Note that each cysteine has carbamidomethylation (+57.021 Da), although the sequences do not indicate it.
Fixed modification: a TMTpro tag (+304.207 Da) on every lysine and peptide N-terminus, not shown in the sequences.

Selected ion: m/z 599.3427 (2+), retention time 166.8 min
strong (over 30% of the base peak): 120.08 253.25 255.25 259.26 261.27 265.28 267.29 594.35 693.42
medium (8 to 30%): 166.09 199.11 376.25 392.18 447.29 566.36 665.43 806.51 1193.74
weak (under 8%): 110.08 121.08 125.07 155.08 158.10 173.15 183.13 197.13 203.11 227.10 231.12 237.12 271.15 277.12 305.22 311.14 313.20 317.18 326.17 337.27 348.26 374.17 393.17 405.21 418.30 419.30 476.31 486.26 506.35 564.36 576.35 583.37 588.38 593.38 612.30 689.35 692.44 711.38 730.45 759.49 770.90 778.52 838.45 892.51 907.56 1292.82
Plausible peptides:
- AAFVLPEF	98%
Mods: only the fixed ones
Formula: C53[13C]7H89N9[15N]2O14
Precursor mass error: -4.8 ppm
Backbone bonds with an ion: 6 of 7
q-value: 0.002
Observed mass: 1196.671 Da
Order not fixed by the main ion series: P6-E7
Assignments: 120.08: immonium F, 166.09: y1, 277.12: y2-H2O, 348.26: a1, 374.17: y3-H2O, 376.25: b1, 392.18: y3, 419.30: a2, 447.29: b2, 566.36: a3, 576.35: b3-H2O, 594.35: b3, 665.43: a4, 693.42: b4, 778.52: a5, 806.51: b5

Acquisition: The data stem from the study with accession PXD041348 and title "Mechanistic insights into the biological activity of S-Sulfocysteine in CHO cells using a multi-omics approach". In terms of species, the sample is from Cricetulus griseus. Sample conditions: run type: fraction series; strain: CHO-K1 GS; material: cells; extract: tryptic peptides, high pH reversed-phase fraction; fraction: fraction 3. Proteolysis: trypsin. Source instrument: timsTOF Pro.